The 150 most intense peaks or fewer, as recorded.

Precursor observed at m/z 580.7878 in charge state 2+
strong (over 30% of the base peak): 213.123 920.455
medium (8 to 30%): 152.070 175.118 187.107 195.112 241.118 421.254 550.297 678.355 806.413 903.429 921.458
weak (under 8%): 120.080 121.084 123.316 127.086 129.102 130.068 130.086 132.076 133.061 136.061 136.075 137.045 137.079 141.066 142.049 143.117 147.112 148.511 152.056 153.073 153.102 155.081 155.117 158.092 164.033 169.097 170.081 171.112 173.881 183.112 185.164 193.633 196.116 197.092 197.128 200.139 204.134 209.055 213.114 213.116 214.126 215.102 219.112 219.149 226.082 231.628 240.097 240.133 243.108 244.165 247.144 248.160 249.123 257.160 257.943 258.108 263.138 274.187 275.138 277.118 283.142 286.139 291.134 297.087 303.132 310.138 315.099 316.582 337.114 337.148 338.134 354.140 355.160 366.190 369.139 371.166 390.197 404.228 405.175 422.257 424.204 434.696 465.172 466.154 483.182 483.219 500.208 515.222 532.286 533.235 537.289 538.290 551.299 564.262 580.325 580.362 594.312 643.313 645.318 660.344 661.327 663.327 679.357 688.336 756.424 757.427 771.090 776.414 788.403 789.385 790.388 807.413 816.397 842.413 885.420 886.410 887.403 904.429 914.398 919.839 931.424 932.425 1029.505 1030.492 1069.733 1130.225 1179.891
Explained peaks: 120.080 F immonium, 121.084 F immonium isotope, 142.049 b1, 158.092 y1-NH3, 175.118 y1, 213.123 a2, 214.126 a2 isotope, 219.149 internal FV-CO, 240.097 internal QE-H2O, 241.118 b2, 243.108 internal NQ, 247.144 internal FV, 249.123 internal EF-CO, 257.160 y2-NH3, 258.108 internal QE, 274.187 y2, 277.118 internal EF, 337.148 b3-H2O, 338.134 b3-NH3, 355.160 b3, 371.166 internal NQQ, 404.228 y3-NH3, 405.175 internal QEF, 421.254 y3, 422.257 y3 isotope, 483.219 b4, 500.208 internal NQQE, 532.286 y4-H2O, 533.235 internal QQEF, 550.297 y4, 551.299 y4 isotope, 660.344 y5-H2O, 661.327 y5-NH3, 678.355 y5, 679.357 y5 isotope, 788.403 y6-H2O, 789.385 y6-NH3, 790.388 y6-NH3 isotope, 806.413 y6, 807.413 y6 isotope, 903.429 y7-NH3, 904.429 y7-NH3 isotope, 920.455 y7, 921.458 y7 isotope
Best match: (+26.02)-DVNQQEFVR
P(correct): 85%
Other contenders: none of these (prob. 15%)
Calculated monoisotopic mass: 1159.5622 Da
Precursor mass error: -1.0 ppm
Backbone bonds with an ion: 8 of 8
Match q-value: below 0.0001
Protein match: Small ribosomal subunit protein eS19 (RPS19, P39019)
Position in protein: 8-16
Observed mass: 1159.561 Da

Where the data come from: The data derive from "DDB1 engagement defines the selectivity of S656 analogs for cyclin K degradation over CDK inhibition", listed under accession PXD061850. The sample was prepared from Homo sapiens. Sample conditions: strain: OCI-AML5; material: cells. Proteolysis was carried out with trypsin. Instrument and fragmentation method: Q Exactive HF, HCD.